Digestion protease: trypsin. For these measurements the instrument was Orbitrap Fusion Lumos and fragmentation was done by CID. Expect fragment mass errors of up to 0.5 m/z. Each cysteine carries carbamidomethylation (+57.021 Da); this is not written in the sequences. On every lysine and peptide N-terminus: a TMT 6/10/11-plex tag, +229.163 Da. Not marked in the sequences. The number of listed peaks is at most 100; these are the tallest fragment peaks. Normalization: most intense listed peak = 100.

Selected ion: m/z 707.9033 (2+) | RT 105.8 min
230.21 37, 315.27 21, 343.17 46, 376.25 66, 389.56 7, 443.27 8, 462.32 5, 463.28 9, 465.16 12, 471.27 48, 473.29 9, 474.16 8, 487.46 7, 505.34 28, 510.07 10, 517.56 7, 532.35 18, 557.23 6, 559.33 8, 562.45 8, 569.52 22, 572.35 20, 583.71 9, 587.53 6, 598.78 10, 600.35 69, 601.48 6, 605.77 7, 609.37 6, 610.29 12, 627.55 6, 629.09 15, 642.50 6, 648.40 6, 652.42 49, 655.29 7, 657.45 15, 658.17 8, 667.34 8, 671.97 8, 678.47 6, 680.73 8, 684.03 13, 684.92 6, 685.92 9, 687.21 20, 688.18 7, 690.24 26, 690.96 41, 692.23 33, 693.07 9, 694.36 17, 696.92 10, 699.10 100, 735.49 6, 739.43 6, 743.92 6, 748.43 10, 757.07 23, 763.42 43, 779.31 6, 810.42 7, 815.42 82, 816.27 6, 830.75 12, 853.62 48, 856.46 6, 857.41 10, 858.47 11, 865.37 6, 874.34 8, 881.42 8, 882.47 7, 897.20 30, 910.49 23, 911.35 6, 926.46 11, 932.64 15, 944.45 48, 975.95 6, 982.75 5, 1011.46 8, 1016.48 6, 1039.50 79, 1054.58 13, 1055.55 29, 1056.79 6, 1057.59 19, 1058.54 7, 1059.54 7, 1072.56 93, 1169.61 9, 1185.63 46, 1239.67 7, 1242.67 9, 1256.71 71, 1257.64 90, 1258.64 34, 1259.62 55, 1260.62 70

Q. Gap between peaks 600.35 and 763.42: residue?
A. The distance between the peaks is 163.07, which fits the residue mass of tyrosine (Y), 163.06.

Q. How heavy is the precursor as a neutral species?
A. From (m/z − 1.00728) × 2 we get 1413.792 Da.

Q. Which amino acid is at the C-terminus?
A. Lysine (K).

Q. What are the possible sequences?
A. LQEYFEK, 0.99

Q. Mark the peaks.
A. 315.27 = a1+; 343.17 = b1+; 376.25 = y1+; 443.27 = a2+; 471.27 = b2+; 505.34 = y2+; 572.35 = a3+; 600.35 = b3+; 601.48 = b3+ iso1; 652.42 = y3+; 699.10 = precursor-H2O++; 735.49 = a4+; 763.42 = b4+; 815.42 = y4+; 816.27 = y4+ iso1; 910.49 = b5+; 911.35 = b5+ iso1; 926.46 = y5-H2O+; 944.45 = y5+; 1039.50 = b6+; 1072.56 = y6+

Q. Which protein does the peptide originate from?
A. Protein PTHB1 (BBS9, Q3SYG4), residues 620 to 626.

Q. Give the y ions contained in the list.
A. y1, y2, y3, y4, y5 and y6.

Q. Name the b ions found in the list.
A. b1, b2, b3, b4, b5 and b6.